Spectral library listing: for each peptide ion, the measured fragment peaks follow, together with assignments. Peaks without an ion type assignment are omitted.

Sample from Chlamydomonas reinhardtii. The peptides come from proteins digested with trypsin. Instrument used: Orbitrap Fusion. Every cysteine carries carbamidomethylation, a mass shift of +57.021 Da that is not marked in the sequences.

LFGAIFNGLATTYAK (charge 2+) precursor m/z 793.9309
(120.081 49) [immonium F]
(233.164 50) [a2]
(261.159 27) [b2]
(318.179 90) [b3]
(654.344 32) [y6]
(824.451 30) [y8]
(938.487 36) [y9]
(1085.563 100) [y10]
(1198.631 32) [y11]
Confidence: 0.99